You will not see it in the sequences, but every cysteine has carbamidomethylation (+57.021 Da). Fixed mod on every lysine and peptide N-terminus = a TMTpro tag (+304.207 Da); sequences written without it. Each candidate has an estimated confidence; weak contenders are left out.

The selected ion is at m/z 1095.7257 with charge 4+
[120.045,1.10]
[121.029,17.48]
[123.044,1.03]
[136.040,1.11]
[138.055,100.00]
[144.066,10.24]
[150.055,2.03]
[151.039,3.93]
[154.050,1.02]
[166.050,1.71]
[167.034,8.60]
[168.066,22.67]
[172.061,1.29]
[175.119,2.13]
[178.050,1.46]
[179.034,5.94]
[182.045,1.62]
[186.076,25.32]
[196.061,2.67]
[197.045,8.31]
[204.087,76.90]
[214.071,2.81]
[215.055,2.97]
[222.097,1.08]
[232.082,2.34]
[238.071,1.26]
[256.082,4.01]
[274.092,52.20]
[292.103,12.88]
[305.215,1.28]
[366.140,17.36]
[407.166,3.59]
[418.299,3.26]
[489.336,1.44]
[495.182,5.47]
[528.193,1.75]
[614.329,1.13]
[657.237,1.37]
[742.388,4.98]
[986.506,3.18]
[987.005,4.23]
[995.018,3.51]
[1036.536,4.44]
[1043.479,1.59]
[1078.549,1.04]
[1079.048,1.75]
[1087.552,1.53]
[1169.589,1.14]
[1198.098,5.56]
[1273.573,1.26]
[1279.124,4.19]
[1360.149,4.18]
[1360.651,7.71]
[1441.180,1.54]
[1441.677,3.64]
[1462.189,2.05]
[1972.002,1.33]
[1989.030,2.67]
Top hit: unknown
Neutral mass: 4378.874 Da

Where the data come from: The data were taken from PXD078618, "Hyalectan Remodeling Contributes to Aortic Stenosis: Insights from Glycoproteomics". The sample was obtained from Homo sapiens. Glycoproteomic profiling of human aortic valve leaflets to study extracellular matrix and proteoglycan (hyalectan) remodeling in calcific aortic valve disease. Control valves from transplant donors were compared with noncalcified and calcified regions of diseased valves, multiplexed by TMTpro labelling with a pooled reference channel. Experimental condition: material: aortic valve leaflet; extract: guanidine HCl extract, glycopeptide enriched (HILIC-Z); multiplexed groups: control valve, noncalcified and calcified regions of diseased valve, pooled reference. Digestion protease: trypsin. Instrument and fragmentation method: Orbitrap Ascend, HCD.